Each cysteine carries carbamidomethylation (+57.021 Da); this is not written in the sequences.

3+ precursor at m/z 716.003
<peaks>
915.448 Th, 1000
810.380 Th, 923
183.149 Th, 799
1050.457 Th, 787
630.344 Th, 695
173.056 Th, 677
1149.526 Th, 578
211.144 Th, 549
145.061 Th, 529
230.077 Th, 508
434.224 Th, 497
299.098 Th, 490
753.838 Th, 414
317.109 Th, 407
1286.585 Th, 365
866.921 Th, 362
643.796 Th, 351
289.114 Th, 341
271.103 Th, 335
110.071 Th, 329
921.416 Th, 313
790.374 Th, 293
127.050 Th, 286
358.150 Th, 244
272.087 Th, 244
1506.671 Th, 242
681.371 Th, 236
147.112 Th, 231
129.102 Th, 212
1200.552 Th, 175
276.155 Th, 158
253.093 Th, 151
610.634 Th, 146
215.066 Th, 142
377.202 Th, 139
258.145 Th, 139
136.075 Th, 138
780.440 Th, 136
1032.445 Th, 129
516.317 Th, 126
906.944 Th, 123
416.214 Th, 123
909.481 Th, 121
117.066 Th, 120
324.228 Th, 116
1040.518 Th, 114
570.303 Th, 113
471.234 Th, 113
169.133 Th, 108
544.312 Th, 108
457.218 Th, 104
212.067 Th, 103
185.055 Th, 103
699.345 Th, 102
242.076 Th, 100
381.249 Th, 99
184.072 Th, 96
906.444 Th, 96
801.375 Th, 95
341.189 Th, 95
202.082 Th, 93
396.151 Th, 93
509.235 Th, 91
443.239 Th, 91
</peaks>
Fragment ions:
- y(1) +K, 147.112
- y(2) +E, 276.155
- y(3) +T, 377.202
- y(4) +G, 434.224
- y(6) +PV, 630.344
- y(7) +C, 790.374
- y(8) +M, 921.416
- y(9) +E, 1050.457
- y(10) +V, 1149.526
- y(11) +H, 1286.585
- y(11)(2+), 643.796
- y(13) +GY, 1506.671
- y(13)(2+), 753.838
- y(14)(2+) +I, 810.380
- y(15)(2+) +I, 866.921
- y(16)(2+) +P, 915.448
- b(2) +N(deam)G, 173.056
- b(3) +G, 230.077
- b(4) +S, 317.109
- y(1)-H2O, 129.102
- y(2)-H2O, 258.145
- y(4)-H2O, 416.214
- y(9)-H2O, 1032.445
- y(14)-H2O(2+), 801.375
- y(16)-H2O(2+), 906.444
- y(16)-NH3(2+), 906.944
- b(3)-H2O, 212.067
- b(4)-H2O, 299.098
- b(5)-H2O, 396.151
- b(6)-H2O, 509.235
- a(2), 145.061
- a(3), 202.082
- a(4), 289.114
- internal PI-CO, 183.149
- internal PI, 211.144
- internal PII, 324.228
- internal GYH, 358.150
- internal PIIG, 381.249
- internal GYHV, 457.218
- internal IGYH, 471.234
- internal PIIGY, 544.312
- internal PIIGYH, 681.371
- Imm-H, 110.071
- Imm-Y, 136.075
Proposed sequence: N(deam)GGSPIIGYHVEMCPVGTEK
Certainty: 98%
Next best: nothing close
Mods: deamidation on N1
Molecular formula: C92H144N24O31S2
Theoretical neutral mass: 2144.9871 Da
Intensity explained: 83%
Taxon: Homo sapiens
Precursor neutral mass: 2144.987 Da
Residues whose order the peaks leave open: N1-G2, G8-Y9, P15-V16

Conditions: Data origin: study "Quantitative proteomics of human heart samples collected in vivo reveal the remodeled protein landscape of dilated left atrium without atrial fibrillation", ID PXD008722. The sample material stems from Homo sapiens. Conditions of this sample: material: right atrium biopsy; clinical group: mitral valve regurgitation; fraction: 1. Peptides were produced with trypsin as the protease. Mass spectrometer Q Exactive, fragmentation HCD.